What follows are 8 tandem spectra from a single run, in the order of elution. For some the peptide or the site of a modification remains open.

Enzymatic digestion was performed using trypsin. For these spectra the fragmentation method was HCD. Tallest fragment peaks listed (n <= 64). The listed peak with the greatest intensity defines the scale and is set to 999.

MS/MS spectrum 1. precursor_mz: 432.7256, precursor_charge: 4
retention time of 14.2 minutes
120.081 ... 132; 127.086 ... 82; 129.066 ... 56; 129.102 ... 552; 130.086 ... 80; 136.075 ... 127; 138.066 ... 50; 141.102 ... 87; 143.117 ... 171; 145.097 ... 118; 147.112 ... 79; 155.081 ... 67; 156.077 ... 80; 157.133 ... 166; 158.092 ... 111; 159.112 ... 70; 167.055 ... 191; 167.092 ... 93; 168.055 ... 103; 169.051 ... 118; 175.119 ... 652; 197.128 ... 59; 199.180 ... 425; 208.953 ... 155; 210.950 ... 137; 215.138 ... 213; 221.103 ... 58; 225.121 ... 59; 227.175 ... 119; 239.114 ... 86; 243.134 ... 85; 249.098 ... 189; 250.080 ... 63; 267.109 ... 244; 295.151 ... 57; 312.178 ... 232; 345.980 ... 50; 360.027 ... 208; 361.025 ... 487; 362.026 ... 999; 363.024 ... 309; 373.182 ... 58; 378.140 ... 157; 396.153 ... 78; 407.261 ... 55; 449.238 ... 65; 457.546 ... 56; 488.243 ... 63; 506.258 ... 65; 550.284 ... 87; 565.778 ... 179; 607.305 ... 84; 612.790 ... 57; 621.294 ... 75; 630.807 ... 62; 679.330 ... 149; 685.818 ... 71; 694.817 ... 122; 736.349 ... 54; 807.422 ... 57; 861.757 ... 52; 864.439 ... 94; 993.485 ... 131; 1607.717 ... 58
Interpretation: ILLEEHEK[+57.0215]ETHHR
Estimated confidence: 40%
Also possible: ILLEEHE[+57.0215]KETHHR (confidence 15%); ILLEEHEKETH[+57.0215]HR (confidence 10%); ILLEEHEKE[+57.0215]THHR (confidence 5%)
Peaks accounted for (first sequence): 175.119 (y1); 199.180 (a2); 312.178 (y2); 565.778 (y8^2); 378.140 (int(EEH-H2O)); 679.330 (y5); 993.485 (y7); 694.817 (y10^2); 227.175 (b2); 158.092 (y1-NH3); 864.439 (b7); 550.284 (y4); 396.153 (int(EEH)); 621.294 (y9-H2O^2); 685.818 (y10-H2O^2); 449.238 (y3); 488.243 (y7-H2O^2); 225.121 (y3^2); 295.151 (y2-NH3)

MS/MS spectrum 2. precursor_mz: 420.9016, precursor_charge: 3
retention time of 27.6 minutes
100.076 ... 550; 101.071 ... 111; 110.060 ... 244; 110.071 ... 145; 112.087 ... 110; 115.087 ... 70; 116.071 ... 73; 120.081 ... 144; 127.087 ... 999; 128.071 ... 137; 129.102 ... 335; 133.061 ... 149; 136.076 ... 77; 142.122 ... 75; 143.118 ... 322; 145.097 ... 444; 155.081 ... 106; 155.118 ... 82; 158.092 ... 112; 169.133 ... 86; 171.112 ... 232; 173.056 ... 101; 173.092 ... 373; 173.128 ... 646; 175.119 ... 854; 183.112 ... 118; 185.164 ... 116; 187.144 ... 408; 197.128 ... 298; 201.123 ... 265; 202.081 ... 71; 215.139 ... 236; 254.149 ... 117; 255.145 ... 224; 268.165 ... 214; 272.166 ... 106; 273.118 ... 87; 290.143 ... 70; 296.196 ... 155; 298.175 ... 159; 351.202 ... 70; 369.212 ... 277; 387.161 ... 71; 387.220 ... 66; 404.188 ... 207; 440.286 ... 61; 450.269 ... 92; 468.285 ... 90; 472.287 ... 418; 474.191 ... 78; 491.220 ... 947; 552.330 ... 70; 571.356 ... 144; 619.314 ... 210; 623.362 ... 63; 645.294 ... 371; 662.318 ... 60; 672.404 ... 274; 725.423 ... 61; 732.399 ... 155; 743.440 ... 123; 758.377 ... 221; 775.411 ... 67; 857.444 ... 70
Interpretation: ATLTVLK[+43.0058]SNDR
Estimated confidence: 90%
Share of listed intensity explained: 36%
Peaks accounted for: 491.220 (y4); 175.119 (y1); 145.097 (a2); 173.092 (b2); 645.294 (y5-NH3); 369.212 (b4-H2O); 758.377 (y6-NH3); 268.165 (b3-H2O); 404.188 (y3); 158.092 (y1-NH3); 112.087 (immonium R-NH3); 155.081 (b2-H2O); 468.285 (b5-H2O); 273.118 (y2-NH3); 474.191 (y4-NH3); 387.161 (y3-NH3); 290.143 (y2); 857.444 (y7-NH3); 775.411 (y6); 387.220 (b4); 662.318 (y5)

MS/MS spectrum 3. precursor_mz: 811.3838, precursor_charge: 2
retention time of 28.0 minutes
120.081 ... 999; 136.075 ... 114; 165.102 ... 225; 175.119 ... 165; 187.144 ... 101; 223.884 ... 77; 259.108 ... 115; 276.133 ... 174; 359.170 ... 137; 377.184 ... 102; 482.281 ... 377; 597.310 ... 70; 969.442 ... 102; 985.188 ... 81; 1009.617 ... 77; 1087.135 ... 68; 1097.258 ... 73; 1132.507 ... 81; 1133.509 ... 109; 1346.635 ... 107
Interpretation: FQTLYENEN[+0.9840]GHIR
Estimated confidence: 98%
Share of listed intensity explained: 79%
Peaks accounted for: 120.081 (immonium F); 482.281 (y4); 276.133 (b2); 175.119 (y1); 359.170 (b3-H2O); 259.108 (b2-NH3); 136.075 (immonium Y); 1133.509 (y9 M+1); 1346.635 (y11); 377.184 (b3); 969.442 (y8); 1132.507 (y9); 597.310 (y5)

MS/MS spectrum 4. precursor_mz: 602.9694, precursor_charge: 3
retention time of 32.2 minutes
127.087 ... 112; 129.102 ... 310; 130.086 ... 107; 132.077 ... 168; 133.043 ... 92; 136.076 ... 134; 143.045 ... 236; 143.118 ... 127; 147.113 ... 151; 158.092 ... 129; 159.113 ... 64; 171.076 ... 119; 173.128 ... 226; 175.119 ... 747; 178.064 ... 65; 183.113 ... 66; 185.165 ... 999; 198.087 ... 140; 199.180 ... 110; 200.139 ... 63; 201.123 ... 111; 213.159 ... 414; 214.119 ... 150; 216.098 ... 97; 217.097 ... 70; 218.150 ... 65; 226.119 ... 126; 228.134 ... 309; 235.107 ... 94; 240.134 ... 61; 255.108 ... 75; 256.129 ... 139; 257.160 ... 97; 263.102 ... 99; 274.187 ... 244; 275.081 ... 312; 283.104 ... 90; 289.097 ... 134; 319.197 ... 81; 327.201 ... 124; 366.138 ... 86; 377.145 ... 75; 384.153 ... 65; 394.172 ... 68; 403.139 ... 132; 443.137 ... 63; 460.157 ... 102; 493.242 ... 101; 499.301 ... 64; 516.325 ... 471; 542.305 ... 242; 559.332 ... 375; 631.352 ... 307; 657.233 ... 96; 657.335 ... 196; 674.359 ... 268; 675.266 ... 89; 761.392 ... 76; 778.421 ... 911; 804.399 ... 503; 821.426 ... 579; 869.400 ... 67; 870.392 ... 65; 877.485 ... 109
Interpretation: IVNC[+57.0215]QGNTVFDNK[+43.0058]VR
Estimated confidence: 90%
Share of listed intensity explained: 56%
Peaks accounted for: 185.165 (a2); 175.119 (y1); 821.426 (y6); 804.399 (y6-NH3); 213.159 (b2); 559.332 (y4); 275.081 (int(NC[+57.0215])); 674.359 (y5); 274.187 (y2); 542.305 (y4-NH3); 173.128 (int(TV-CO)); 657.335 (y5-NH3); 214.119 (int(VN)); 198.087 (int(NT-H2O)); 289.097 (int(C[+57.0215]Q)); 403.139 (int(NC[+57.0215]Q)); 158.092 (y1-NH3); 327.201 (b3); 201.123 (int(TV)); 460.157 (int(NC[+57.0215]QG)); 263.102 (int(FD)); 257.160 (y2-NH3); 216.098 (int(NT)); 235.107 (int(FD-CO)); 133.043 (immonium C(cam)); 377.145 (int(FDN)); 869.400 (b8-H2O); 183.113 (int(TV-H2O))

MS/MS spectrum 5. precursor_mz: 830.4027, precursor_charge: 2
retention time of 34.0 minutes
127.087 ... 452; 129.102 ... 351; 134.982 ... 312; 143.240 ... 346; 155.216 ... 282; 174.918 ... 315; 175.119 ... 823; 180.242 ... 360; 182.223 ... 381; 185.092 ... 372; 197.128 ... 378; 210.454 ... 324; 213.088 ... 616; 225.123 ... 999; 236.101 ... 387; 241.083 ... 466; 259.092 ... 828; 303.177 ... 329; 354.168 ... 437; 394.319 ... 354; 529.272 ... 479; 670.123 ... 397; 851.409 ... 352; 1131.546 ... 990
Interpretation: IGPSSSPDIYNPEAGR
Estimated confidence: 75%
Peaks accounted for: 1131.546 (b11); 175.119 (y1); 529.272 (b6); 303.177 (y3)

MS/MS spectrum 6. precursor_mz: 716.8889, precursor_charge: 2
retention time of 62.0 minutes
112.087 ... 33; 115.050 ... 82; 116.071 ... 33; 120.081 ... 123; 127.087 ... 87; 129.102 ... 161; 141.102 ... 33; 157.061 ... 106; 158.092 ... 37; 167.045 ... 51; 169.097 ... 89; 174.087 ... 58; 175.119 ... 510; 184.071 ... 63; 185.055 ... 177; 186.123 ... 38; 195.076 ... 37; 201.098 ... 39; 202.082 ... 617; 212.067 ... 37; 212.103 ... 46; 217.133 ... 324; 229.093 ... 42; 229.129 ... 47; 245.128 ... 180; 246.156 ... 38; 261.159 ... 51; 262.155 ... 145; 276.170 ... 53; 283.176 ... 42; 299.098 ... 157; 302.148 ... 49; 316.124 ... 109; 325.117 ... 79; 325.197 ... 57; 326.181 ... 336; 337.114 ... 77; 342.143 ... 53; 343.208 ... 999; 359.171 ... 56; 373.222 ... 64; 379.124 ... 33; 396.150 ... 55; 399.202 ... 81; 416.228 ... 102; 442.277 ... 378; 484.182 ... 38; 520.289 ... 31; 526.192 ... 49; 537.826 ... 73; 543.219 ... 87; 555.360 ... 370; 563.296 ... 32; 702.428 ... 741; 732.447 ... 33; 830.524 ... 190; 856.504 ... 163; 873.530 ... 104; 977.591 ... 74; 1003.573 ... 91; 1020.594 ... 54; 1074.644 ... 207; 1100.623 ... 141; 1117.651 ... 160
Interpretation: SNNPFK[+43.0058]FLVPAR
Estimated confidence: 90%
Share of listed intensity explained: 77%
Peaks accounted for: 343.208 (y3); 702.428 (y6); 202.082 (b2); 175.119 (y1); 442.277 (y4); 555.360 (y5); 326.181 (y3-NH3); 217.133 (int(PF-CO)); 245.128 (int(PF)); 185.055 (b2-NH3); 856.504 (y7-NH3); 1117.651 (y9); 299.098 (b3-NH3); 1100.623 (y9-NH3); 120.081 (immonium F); 316.124 (b3); 873.530 (y7); 416.228 (int(PFK[+43.0058])); 1003.573 (y8-NH3); 169.097 (int(PA)); 543.219 (b5-NH3); 184.071 (b2-H2O); 174.087 (a2); 325.197 (y3-H2O); 359.171 (int(NPF)); 396.150 (b4-NH3); 1020.594 (y8); 261.159 (int(FL)); 229.129 (y2-NH3); 212.103 (int(NP)); 229.093 (int(NN)); 201.098 (int(NN-CO)); 246.156 (y2); 158.092 (y1-NH3); 112.087 (immonium R-NH3); 141.102 (int(PA-CO)); 563.296 (int(PFK[+43.0058]F))

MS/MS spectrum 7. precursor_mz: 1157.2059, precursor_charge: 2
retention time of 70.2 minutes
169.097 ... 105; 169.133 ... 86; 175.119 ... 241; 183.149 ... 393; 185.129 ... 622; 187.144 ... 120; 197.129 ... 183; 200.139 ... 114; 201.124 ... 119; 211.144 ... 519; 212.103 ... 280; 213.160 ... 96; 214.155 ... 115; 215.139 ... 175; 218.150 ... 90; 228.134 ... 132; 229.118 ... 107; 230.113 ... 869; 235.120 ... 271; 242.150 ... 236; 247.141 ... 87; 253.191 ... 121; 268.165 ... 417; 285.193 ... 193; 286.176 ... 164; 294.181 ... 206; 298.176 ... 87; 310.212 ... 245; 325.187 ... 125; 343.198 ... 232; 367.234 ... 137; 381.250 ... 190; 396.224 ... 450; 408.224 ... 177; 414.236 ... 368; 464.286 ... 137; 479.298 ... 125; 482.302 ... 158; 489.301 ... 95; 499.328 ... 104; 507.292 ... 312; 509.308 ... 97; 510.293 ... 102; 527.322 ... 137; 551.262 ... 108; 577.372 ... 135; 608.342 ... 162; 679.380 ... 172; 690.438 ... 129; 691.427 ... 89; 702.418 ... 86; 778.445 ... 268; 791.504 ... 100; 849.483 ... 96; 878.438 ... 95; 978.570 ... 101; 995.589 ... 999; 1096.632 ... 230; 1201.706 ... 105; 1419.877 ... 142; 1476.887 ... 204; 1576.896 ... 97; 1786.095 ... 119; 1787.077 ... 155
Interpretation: ALTQIPLVGPLLTPPVNVTAVAK isolated at M+1
Estimated confidence: 99%
Share of listed intensity explained: 55%
Peaks accounted for: 995.589 (y10); 185.129 (b2); 396.224 (b4-H2O); 268.165 (b3-H2O); 414.236 (b4); 507.292 (int(PPVNV)); 310.212 (int(PLV)); 242.150 (int(AVA)); 343.198 (int(LTQ)); 1096.632 (y11); 294.181 (int(PPV)); 1476.887 (y15); 381.250 (int(GPLL)); 408.224 (int(PPVN)); 286.176 (b3); 608.342 (int(PPVNVT)); 1419.877 (y14); 527.322 (b5); 464.286 (int(PLVGP)); 367.234 (int(PLVG)); 577.372 (int(PLVGPL)); 325.187 (int(LTQ-H2O)); 201.124 (y2-NH3); 1786.095 (y18); 200.139 (y2-H2O); 499.328 (a5); 510.293 (b5-NH3); 978.570 (y10-NH3); 509.308 (b5-H2O); 489.301 (y5); 218.150 (y2); 702.418 (y7)

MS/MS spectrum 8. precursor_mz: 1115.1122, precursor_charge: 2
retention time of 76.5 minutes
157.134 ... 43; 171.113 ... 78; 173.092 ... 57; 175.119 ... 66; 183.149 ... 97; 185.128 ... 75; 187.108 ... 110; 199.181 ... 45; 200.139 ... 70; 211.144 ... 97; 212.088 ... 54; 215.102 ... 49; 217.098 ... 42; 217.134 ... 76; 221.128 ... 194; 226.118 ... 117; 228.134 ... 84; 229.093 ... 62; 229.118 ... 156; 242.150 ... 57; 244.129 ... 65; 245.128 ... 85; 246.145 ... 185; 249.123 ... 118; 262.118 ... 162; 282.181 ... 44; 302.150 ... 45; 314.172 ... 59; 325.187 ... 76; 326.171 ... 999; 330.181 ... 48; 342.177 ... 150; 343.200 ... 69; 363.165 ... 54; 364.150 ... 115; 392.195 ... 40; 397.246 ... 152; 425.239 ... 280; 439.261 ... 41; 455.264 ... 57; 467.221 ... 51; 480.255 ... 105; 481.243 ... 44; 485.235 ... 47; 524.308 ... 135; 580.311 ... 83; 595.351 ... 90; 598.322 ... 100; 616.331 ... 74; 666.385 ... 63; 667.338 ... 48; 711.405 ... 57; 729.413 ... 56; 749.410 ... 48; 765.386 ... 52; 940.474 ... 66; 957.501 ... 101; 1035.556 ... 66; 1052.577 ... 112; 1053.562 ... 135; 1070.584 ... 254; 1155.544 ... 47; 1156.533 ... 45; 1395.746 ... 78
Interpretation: LAGTSSVINNLPLDVVAATFNL
Estimated confidence: 90%
Share of listed intensity explained: 57%
Peaks accounted for: 326.171 (int(PLD)); 425.239 (int(PLDV)); 1070.584 (b11); 246.145 (y2); 229.118 (y2-NH3); 342.177 (int(INN)); 1053.562 (b11-NH3); 524.308 (int(PLDVV)); 226.118 (int(AAT-H2O)); 1052.577 (b11-H2O); 957.501 (b10); 598.322 (b7-H2O); 228.134 (y2-H2O); 1395.746 (b14); 325.187 (b4-H2O); 185.128 (b2); 616.331 (b7); 343.200 (b4); 940.474 (b10-NH3); 244.129 (int(AAT)); 314.172 (int(DVV)); 711.405 (b8-H2O); 242.150 (b3); 455.264 (int(INNL)); 729.413 (b8); 363.165 (int(TFN)); 157.134 (a2)